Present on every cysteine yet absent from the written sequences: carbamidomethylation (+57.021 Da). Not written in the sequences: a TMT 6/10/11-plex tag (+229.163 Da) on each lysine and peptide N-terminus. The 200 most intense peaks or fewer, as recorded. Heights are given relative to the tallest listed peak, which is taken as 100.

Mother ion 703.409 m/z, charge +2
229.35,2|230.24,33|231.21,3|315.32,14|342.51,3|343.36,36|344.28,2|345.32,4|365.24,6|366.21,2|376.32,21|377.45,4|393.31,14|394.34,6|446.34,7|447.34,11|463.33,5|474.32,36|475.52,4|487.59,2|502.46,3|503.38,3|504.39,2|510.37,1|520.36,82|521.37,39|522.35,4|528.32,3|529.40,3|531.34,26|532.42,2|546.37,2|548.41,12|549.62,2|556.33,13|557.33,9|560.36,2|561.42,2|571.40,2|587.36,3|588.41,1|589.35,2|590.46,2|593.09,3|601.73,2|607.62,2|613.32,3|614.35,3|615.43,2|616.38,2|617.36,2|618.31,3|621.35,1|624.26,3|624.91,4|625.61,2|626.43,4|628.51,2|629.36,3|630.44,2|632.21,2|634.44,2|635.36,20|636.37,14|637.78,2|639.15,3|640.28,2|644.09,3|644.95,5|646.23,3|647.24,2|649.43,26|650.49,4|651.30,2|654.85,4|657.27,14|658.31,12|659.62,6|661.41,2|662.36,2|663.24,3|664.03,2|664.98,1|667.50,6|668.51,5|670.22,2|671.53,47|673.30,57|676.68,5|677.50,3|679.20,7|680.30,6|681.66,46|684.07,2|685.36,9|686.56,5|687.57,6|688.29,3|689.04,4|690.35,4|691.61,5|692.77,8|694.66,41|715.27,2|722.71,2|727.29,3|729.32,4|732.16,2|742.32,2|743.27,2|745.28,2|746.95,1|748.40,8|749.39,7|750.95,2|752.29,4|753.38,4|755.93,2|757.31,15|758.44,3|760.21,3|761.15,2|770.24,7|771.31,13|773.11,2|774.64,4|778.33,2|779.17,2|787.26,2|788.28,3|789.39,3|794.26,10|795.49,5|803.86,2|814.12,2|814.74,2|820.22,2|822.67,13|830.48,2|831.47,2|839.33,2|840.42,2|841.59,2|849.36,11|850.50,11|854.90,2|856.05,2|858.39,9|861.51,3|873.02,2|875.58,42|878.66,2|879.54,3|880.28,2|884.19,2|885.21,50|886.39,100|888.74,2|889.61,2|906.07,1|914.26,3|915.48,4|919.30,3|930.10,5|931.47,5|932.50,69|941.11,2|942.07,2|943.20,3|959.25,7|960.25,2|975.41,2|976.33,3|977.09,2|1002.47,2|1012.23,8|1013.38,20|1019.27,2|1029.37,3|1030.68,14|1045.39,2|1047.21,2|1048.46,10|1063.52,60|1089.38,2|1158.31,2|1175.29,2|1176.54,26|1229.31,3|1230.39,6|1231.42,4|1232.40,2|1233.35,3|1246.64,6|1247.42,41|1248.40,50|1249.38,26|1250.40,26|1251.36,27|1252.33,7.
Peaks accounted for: 376.32 y1+ | 447.34 y2+ | 548.41 y3+ | 649.43 y4+ | 875.58 y6+ | 932.50 y7+ | 1063.52 y8+ | 343.36 b1+ | 474.32 b2+ | 531.34 b3+ | 757.31 b5+ | 858.39 b6+ | 1030.68 b8+ | 915.48 y7-NH3+ | 315.32 a1+ | 446.34 a2+ | 503.38 a3+ | 694.66 precursor-H2O++ | 377.45 y1+ isotope | 650.49 y4+ isotope | 758.44 b5+ isotope
Ranking: {"LMGPETTAK": "firm"}
Mods: only the fixed ones | Calculated mass: 1404.8052 Da | Explained intensity: 26% | Cleavages seen: 7 of 8 | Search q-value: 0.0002 | Protein match: Glycogen debranching enzyme (AGL, P35573) | Location: 1468-1476 | Protein's organism: Homo sapiens

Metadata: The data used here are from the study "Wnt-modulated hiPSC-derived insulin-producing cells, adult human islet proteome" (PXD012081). The sample under study is from Homo sapiens. The sample: run type: fraction series; material: hiPSC-derived pancreatic endocrine cells and adult pancreatic islets (mixed in TMT pool); extract: basic pH reversed-phase peptide fraction. Digestion was done with trypsin. Data were collected with CID fragmentation on Orbitrap Fusion. Fragment tolerance: 0.5 m/z.